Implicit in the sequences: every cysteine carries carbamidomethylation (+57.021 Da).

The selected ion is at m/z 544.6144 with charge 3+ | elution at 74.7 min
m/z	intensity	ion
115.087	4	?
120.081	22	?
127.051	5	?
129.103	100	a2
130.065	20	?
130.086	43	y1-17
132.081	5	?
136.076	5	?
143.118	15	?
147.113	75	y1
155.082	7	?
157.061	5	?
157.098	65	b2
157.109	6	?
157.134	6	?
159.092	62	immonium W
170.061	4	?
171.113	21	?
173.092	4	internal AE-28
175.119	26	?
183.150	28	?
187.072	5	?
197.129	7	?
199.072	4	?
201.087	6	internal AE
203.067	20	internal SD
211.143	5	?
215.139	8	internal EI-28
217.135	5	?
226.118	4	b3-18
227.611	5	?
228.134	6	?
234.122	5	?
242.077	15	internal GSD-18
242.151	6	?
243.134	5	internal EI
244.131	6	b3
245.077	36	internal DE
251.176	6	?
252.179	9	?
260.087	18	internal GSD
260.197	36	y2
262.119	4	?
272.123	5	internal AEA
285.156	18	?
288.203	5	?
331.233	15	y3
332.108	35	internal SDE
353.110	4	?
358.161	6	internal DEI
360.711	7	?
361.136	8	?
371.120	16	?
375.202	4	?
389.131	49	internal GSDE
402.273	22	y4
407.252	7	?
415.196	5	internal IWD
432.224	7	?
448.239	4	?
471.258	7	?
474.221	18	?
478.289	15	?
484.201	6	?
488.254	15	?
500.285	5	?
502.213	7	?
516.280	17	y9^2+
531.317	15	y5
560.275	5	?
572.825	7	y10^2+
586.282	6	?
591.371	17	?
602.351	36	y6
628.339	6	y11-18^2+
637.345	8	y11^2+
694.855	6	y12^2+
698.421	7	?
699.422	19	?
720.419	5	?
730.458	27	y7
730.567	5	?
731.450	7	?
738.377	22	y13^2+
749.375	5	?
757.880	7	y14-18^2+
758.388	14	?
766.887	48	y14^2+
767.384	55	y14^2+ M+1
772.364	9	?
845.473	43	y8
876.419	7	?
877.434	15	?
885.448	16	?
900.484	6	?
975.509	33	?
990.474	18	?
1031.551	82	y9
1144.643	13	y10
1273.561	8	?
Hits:
1. VGSDEIWDKAEAALK (confidence 99%)
Modifications: none | Elemental formula: C72H114N18O25 | Monoisotopic mass: 1630.8203 Da | Intensity explained: 63% | Taxon: Paracoccus denitrificans

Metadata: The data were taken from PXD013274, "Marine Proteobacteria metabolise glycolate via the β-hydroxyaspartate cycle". The biological material was derived from Paracoccus denitrificans PD1222. Sample conditions: strain: PD1222; material: cells; time: mid-exponential phase; extract: SDS lysate, tryptic peptides (SP3). Proteolysis: trypsin. Measurements were performed with Q Exactive as the instrument.